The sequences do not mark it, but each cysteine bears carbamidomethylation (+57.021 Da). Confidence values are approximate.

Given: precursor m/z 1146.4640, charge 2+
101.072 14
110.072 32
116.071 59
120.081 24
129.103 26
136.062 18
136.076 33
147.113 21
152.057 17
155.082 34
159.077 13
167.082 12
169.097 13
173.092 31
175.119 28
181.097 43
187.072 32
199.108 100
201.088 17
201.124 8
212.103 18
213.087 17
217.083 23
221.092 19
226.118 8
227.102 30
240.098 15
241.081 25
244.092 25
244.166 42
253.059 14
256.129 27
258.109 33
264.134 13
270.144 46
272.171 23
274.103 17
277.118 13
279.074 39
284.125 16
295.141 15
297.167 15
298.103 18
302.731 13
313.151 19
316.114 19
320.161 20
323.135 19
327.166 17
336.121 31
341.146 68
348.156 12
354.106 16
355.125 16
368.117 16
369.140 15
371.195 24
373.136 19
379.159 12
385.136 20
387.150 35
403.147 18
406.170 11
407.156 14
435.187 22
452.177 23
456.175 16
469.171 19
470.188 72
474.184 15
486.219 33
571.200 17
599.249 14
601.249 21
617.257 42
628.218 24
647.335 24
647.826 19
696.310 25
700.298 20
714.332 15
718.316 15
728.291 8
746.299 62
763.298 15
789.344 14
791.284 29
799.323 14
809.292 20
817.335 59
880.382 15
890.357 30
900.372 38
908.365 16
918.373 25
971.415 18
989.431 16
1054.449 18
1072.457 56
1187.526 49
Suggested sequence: SEGEADGYVVPGGEEFEATAT(ph)P (prob. 99%)
Mods: phosphorylation on T21; Molecular formula: C95H139N22O42P; Monoisotopic mass: 2290.9155 Da; Precursor mass error: -0.9 ppm; Matched intensity: 46%; Backbone bonds with an ion: 8 of 21; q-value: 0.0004; Organism: Neurospora crassa
Peak annotations: 199.108 y2-H3PO4, 470.188 internal-PGGEE, 341.146 internal-PGGE, 116.071 y1, 1187.526 y12-H3PO4, 270.144 y3-H3PO4, 617.257 internal-PGGEEF, 279.074 y2-H2O, 387.150 internal-EGEA, 258.109 internal-GEA, 136.076 immonium Y, 336.121 internal-DGY, 890.357 b9-H2O, 791.284 b8-H2O, 244.092 internal-ADG, 120.081 immonium F, 371.195 y4-H3PO4, 628.218 b7-H2O, 217.083 b2, 435.187 internal-DGYV, 385.136 b4-H2O, 809.292 b8, 320.161 internal-GYV, 373.136 internal-GEAD, 469.171 y4, 316.114 internal-EGE, 212.103 internal-PGG, 403.147 b4, 298.103 internal-EGE-H2O, 274.103 b3, 571.200 b6-H2O, 989.431 b10-H2O, 908.365 b9, 354.106 internal-TAT(ph), 456.175 b5-H2O, 474.184 b5, 240.098 internal-GEA-H2O, 407.156 internal-ADGY, 348.156 internal-FEA

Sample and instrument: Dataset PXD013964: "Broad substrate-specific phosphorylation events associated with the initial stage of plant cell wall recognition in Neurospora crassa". Taxonomy: Neurospora crassa. Protease: trypsin. Spectra from Q Exactive.